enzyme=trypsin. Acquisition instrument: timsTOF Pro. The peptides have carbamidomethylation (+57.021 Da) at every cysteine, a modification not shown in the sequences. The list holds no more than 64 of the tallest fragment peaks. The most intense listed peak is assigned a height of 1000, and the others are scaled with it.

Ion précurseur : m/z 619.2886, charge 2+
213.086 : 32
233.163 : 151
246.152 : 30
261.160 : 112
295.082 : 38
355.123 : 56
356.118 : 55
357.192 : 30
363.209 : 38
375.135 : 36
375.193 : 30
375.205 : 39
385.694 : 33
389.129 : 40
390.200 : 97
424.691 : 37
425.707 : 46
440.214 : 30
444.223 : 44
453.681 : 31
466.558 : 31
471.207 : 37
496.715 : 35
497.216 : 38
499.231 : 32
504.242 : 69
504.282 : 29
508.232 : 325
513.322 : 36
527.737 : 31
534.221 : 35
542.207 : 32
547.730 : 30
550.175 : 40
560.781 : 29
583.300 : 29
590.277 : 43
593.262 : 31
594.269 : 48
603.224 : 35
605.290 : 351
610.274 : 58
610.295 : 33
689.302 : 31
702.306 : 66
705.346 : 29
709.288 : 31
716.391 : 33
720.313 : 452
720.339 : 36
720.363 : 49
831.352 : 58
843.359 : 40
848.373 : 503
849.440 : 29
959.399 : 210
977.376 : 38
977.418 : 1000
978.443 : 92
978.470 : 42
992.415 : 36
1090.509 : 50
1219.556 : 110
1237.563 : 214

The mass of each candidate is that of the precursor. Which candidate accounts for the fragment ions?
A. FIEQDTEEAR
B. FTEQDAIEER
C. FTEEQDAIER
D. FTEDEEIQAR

The answer is A. b and y ions that find a matching peak: 12 for A, 1 for B, 1 for C and 3 for D.

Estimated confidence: 99%
Fragment annotation: {"a2": 233.163, "y2": 246.152, "b2": 261.160, "y3-H2O": 357.192, "y3": 375.193, "b3": 390.200, "y7++": 424.691, "y4": 504.242, "y5": 605.290, "precursor-H2O++": 610.274, "y6-H2O": 702.306, "y6": 720.313, "y7-NH3": 831.352, "y7": 848.373, "y8-H2O": 959.399, "y8": 977.418, "b8": 992.415, "y9": 1090.509, "precursor": 1237.563}